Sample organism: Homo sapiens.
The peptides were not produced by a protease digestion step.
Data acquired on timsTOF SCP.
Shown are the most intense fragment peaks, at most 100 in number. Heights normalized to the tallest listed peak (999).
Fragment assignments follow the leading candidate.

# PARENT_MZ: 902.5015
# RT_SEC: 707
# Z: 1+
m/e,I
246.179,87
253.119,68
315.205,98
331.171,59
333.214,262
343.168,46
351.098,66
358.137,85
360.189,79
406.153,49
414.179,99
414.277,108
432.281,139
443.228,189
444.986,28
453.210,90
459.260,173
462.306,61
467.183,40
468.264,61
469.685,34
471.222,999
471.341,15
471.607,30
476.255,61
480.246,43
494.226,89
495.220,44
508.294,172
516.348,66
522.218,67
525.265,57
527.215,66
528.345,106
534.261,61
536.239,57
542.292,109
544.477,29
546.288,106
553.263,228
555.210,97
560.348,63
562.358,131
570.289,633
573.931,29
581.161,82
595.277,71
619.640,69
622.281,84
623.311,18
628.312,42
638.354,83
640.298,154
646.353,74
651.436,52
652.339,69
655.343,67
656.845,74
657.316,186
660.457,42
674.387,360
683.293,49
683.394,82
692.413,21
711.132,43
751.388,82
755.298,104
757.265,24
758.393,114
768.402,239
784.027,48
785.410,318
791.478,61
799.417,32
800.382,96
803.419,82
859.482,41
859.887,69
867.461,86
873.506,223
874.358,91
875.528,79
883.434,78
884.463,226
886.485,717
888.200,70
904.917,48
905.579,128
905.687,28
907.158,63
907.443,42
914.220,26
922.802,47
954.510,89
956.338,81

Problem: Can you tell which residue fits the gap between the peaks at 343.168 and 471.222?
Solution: A gap of 128.054 fits glutamine (Q), residue mass 128.059.

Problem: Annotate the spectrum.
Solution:
- y2, 246.179
- y3, 333.214
- y4, 432.281
- y5, 560.348
- y6, 674.387
- b3, 343.168
- b4, 471.222
- b5, 570.289
- b6, 657.316
- b7, 785.410
- y3-H2O, 315.205
- y4-H2O, 414.277
- b4-H2O, 453.210
- b5-NH3, 553.263
- b6-NH3, 640.298
- b7-NH3, 768.402
- a4, 443.228
- a5, 542.292
- parent-H2O, 884.463
- internal DNQ, 358.137

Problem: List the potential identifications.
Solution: LDNQVSKV (prob. 0.99)

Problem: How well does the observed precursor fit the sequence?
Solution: The deviation from the calculated m/z of 902.4942 is +8.1 ppm.